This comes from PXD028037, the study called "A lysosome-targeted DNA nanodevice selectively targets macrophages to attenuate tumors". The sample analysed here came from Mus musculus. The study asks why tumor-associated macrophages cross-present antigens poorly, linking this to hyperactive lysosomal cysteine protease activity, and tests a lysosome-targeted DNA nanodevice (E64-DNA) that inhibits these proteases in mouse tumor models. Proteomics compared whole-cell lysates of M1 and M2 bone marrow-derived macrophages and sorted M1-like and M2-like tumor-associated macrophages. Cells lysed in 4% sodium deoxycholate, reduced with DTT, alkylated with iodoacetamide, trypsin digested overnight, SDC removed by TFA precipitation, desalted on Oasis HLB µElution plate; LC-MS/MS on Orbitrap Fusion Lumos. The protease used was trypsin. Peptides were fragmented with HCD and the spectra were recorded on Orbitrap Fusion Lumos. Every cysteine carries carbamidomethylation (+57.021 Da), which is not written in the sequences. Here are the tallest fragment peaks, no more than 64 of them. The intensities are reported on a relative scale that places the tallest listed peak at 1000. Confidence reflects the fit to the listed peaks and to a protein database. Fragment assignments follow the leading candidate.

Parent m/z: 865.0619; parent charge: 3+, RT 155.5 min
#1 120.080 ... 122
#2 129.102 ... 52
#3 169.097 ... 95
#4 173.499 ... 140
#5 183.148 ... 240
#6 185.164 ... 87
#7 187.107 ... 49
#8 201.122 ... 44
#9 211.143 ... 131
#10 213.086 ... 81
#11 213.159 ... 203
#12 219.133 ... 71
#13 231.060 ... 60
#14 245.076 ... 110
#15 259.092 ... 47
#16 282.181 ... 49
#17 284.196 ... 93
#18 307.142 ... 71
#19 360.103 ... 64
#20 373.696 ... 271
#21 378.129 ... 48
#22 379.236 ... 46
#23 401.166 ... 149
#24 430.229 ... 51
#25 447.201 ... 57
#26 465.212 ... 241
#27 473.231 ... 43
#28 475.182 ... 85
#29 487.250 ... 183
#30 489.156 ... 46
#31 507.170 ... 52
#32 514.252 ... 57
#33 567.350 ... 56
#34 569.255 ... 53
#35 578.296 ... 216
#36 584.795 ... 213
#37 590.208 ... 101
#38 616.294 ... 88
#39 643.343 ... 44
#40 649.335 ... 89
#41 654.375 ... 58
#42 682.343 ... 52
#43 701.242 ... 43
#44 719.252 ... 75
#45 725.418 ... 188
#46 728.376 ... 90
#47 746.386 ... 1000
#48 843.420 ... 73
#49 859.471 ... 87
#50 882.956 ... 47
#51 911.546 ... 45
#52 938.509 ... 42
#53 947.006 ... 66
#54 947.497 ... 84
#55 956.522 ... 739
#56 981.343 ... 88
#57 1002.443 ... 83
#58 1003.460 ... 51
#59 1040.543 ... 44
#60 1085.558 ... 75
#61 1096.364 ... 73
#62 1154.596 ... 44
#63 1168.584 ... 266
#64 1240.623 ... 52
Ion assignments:
- y2, 307.142
- y4, 465.212
- y5, 578.296
- y6, 649.335
- y7, 746.386
- y7^2+, 373.696
- y8, 859.471
- y9, 956.522
- y10, 1085.558
- b2, 213.159
- b3, 284.196
- b6, 643.343
- b9, 1002.443
- y1-H2O, 129.102
- y4-H2O, 447.201
- y7-H2O, 728.376
- y9-H2O, 938.509
- a2, 185.164
- internal-AP, 169.097
- internal-PL-CO, 183.148
- internal-PL, 211.143
- internal-PD, 213.086
- internal-DD, 231.060
- internal-DE, 245.076
- internal-EE, 259.092
- internal-LAP, 282.181
- internal-DDE, 360.103
- internal-DFD, 378.129
- internal-PLPA, 379.236
- internal-PDFD, 475.182
- internal-FDDE, 507.170
- internal-PDFDD, 590.208
- internal-PDFDDE, 719.252
- F immonium, 120.080
Proposed peptide: VLAPDFDDEFDDEEPLPAIGTCK [0.99]
Mods: only the fixed ones; Molecular formula: C114H169N25O42S; Theoretical neutral mass: 2592.1578 Da; Error: +2.4 ppm; Matched intensity: 66%; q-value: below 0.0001; Stretches of unproven order: V1-L2, P4-F6, D7-E9, F10-E13, G20-T21, C22-K23